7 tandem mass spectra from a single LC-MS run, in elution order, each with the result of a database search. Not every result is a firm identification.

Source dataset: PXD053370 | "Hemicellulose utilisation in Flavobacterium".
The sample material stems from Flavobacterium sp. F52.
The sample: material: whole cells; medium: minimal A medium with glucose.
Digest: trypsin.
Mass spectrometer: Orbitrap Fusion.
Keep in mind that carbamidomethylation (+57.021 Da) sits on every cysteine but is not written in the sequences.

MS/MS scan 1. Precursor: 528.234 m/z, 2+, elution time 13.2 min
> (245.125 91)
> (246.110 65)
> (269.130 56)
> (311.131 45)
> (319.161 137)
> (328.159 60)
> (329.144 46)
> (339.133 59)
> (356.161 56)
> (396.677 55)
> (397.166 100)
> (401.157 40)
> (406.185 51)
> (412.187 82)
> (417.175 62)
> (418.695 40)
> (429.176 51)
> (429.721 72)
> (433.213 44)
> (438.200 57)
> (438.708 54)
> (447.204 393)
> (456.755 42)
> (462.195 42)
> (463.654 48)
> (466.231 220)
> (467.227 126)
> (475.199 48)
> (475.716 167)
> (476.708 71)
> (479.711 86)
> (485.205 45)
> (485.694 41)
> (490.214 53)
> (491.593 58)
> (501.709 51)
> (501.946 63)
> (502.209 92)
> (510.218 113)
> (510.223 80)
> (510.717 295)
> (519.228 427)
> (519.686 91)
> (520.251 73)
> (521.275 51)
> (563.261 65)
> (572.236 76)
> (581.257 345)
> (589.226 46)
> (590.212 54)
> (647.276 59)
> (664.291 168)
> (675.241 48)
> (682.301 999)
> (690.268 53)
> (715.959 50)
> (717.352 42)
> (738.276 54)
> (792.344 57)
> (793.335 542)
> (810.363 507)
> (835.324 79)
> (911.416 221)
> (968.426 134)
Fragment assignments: 319.16 (y3), 466.23 (y4), 581.26 (y5), 682.30 (y6), 664.29 (y6-H2O), 356.16 (b4-H2O), 572.24 (b6-H2O), 835.32 (b8-NH3), 245.13 (a3), 519.23 (prec-H2O++)
Suggested sequence: NGTTTDFDGK, probability 0.90
Chemical formula: C43H66N12O19
Cleavages seen: 4 of 9
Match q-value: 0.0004
Observed mass: 1054.453 Da
Order taken from the database: N1-T4, D8-K10

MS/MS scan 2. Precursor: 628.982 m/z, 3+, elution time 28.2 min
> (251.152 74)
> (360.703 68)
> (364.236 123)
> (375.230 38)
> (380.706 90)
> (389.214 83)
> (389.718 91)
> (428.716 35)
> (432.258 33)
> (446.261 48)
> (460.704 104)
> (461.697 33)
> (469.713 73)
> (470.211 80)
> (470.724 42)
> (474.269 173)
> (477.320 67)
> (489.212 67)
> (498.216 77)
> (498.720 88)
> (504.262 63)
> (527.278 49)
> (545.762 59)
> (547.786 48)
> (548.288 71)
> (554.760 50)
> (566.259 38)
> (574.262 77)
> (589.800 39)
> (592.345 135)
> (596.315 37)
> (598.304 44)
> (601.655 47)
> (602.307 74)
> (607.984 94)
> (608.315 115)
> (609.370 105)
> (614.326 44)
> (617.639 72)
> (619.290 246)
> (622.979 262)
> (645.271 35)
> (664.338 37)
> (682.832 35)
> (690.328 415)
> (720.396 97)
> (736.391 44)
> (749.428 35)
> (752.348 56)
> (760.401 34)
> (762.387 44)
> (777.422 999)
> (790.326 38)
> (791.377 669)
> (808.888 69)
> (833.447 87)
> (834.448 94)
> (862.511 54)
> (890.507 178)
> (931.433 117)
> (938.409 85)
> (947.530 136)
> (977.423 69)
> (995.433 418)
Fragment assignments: 375.23 (y3), 504.26 (y4), 619.29 (y5), 690.33 (y6), 791.38 (y7), 938.41 (y8), 469.71 (y8++), 995.43 (y9), 498.22 (y9++), 554.76 (y10++), 251.15 (b2), 364.24 (b3), 477.32 (b4), 592.35 (b5), 720.40 (b6), 360.70 (b6++), 777.42 (b7), 389.21 (b7++), 890.51 (b8), 947.53 (b9), 474.27 (b9++), 547.79 (b10++), 598.30 (b11++), 460.70 (y8-H2O++), 931.43 (y9-CH4SO), 977.42 (y9-H2O), 489.21 (y9-H2O++), 545.76 (y10-H2O++), 574.26 (y11-H2O++), 752.35 (y14-H2O++), 808.89 (y15-H2O++), 760.40 (b7-NH3), 380.71 (b7-NH3++), 589.80 (b11-NH3++), 682.83 (b13-NH3++), 749.43 (a7), 862.51 (a8), 622.98 (prec-H2O+++), 470.21 (y8++ iso1), 498.72 (y9++ iso1)
Suggested sequence: IHIIDQGLGM[Oxidation]TADEVEK, probability 0.99
Chemical formula: C80H133N21O29S
Cleavages seen: 13 of 16
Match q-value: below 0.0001
Observed mass: 1883.924 Da
Order taken from the database: I1-H2, V15-K17

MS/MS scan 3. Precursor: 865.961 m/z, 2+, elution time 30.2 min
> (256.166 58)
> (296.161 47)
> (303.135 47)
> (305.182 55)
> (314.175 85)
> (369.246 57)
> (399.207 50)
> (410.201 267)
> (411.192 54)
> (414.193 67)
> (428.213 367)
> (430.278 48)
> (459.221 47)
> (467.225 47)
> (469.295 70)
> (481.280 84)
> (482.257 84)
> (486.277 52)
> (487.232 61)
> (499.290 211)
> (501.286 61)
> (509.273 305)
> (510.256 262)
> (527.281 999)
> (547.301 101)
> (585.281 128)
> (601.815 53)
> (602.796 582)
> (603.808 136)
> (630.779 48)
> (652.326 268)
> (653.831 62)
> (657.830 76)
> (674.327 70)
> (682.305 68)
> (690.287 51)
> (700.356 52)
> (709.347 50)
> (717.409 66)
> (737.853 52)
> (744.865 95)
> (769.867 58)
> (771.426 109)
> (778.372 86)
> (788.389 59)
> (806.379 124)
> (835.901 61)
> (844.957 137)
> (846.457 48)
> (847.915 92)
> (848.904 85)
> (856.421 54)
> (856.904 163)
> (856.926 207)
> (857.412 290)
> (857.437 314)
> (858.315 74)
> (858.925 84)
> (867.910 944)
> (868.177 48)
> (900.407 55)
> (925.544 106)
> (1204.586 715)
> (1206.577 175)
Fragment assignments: 925.54 (y9), 806.38 (b7), 690.29 (b6-NH3), 857.44 (prec-NH3++)
Suggested sequence: NRYDASVPVVVGEVAR, probability 0.60 or none of these, probability 0.40
Observed mass: 1729.907 Da
Another precursor seems to contribute: ELANVPNM[Oxidation]EGLELASK/2 at m/z 865.93, with 305.18 (y3), 428.21 (b4), 527.28 (b5), 846.46 (y8), 1204.59 (y11)

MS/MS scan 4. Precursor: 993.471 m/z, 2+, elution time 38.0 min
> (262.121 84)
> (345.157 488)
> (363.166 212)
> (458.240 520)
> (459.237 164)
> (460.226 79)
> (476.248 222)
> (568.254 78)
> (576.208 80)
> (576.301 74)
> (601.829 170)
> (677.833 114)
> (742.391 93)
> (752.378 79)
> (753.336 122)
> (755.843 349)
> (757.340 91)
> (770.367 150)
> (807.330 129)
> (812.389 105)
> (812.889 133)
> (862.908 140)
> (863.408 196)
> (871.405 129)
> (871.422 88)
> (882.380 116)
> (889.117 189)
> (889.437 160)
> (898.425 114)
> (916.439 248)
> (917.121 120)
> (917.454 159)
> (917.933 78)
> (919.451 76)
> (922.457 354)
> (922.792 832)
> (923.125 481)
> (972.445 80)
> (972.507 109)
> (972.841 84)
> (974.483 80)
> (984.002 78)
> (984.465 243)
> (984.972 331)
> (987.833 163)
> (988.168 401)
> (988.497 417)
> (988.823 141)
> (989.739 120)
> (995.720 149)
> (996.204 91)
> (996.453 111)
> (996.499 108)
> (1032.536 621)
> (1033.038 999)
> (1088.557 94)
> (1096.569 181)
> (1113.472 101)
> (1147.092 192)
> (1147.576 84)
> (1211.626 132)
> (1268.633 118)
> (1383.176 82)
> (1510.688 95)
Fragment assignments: 568.25 (y4), 753.34 (y6), 882.38 (y7), 1510.69 (y13), 755.84 (y13++), 812.39 (y14++), 862.91 (y15++), 262.12 (b2), 363.17 (b3), 476.25 (b4), 345.16 (b3-H2O), 458.24 (b4-H2O), 984.47 (prec-H2O++), 984.97 (prec-NH3++), 812.89 (y14++ iso1), 863.41 (y15++ iso1)
Suggested sequence: NFTLPTSLTEEGQEEYK, probability 0.90
Chemical formula: C87H132N20O33
Cleavages seen: 6 of 16
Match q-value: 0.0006
Observed mass: 1984.927 Da
Order taken from the database: N1-F2, P5-E10, G12-Q13, E14-K17

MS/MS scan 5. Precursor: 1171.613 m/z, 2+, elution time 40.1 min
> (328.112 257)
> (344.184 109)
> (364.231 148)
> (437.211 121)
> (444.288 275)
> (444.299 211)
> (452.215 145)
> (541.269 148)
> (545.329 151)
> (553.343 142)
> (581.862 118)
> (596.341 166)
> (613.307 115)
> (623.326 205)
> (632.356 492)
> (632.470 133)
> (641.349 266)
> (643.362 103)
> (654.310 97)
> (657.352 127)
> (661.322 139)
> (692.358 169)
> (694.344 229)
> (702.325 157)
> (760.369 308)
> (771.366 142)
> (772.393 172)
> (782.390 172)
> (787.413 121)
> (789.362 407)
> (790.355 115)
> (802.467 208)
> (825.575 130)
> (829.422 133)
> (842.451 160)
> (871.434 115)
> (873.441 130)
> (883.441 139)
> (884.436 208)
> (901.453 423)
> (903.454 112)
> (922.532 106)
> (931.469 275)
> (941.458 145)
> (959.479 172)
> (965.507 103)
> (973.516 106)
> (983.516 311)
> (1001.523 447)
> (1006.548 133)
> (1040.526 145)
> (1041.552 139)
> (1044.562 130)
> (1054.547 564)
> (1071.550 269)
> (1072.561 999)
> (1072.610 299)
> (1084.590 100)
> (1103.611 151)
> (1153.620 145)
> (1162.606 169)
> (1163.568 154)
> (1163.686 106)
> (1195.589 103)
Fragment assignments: 444.29 (y4), 545.33 (y5), 632.36 (y6), 802.47 (y8), 364.23 (b3), 623.33 (b6), 694.34 (b7), 941.46 (b18-NH3++), 1162.61 (prec-H2O++)
Suggested sequence: HLLGSDAFQETDIIGISTPVTK, probability 0.90
Chemical formula: C104H168N26O35
Cleavages seen: 7 of 21
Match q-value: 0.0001
Observed mass: 2341.211 Da
Order taken from the database: H1-L3, G4-D6, F8-I14, G15-I16, P19-K22

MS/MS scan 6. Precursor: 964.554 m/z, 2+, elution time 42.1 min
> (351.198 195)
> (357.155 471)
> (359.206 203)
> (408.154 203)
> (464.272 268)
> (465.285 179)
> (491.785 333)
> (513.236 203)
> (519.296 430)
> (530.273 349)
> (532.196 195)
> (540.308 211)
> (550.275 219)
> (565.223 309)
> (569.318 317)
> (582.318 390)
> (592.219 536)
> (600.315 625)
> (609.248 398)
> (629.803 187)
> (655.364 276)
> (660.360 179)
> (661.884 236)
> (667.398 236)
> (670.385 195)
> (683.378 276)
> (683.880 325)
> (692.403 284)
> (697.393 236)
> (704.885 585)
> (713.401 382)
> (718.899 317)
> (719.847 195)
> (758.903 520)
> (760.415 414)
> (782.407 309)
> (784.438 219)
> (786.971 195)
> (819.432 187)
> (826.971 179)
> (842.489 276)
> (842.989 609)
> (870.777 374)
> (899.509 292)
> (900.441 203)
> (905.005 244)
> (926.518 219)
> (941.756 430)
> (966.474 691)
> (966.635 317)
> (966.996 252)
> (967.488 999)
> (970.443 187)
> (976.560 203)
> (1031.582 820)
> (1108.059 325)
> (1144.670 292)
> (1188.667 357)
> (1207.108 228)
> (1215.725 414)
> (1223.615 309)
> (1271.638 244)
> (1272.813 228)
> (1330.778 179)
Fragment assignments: 351.20 (y3), 1031.58 (y9), 1144.67 (y10), 1215.73 (y11), 842.49 (y15++), 600.32 (b5), 713.40 (b6), 784.44 (b7), 976.56 (b9-H2O)
Suggested sequence: MIINQIAIPDKLNLFGK, probability 0.90
Chemical formula: C89H150N22O23S
Cleavages seen: 6 of 16
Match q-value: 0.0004
Observed mass: 1927.093 Da
Order taken from the database: M1-I2, I3-Q5, P9-L14, F15-K17

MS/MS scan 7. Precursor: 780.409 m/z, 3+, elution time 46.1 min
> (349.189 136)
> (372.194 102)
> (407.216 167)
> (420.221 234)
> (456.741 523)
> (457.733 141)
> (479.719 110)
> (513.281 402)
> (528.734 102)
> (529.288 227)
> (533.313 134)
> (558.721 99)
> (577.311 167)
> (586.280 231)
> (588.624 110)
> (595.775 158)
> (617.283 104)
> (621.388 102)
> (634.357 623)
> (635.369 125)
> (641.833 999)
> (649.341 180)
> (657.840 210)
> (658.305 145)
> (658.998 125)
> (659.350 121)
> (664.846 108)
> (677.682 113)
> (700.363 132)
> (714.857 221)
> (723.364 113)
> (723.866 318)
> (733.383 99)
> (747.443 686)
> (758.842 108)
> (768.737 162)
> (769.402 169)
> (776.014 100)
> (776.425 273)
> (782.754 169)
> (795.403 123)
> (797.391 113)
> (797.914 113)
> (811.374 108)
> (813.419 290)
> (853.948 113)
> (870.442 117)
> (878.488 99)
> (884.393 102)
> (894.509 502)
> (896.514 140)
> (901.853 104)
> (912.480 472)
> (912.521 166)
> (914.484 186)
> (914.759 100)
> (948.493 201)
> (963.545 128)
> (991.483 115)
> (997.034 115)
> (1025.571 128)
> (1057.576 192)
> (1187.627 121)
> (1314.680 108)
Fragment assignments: 349.19 (y3), 420.22 (y4), 533.31 (y5), 634.36 (y6), 747.44 (y7), 894.51 (y8), 1057.58 (y9), 529.29 (y9++), 1314.68 (y11), 657.84 (y11++), 586.28 (b5), 813.42 (b7), 407.22 (b7++), 912.48 (b8), 456.74 (b8++), 1025.57 (b9), 513.28 (b9++), 577.31 (b10++), 641.83 (b11++), 723.36 (b12++), 795.40 (b7-H2O), 714.86 (b12-NH3++)
Suggested sequence: KNDVELNVLQEYFLTIAMAK, probability 0.99
Chemical formula: C106H171N25O32S
Cleavages seen: 12 of 19
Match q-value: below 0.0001
Observed mass: 2338.205 Da
Order taken from the database: K1-E5, L6-N7, M18-K20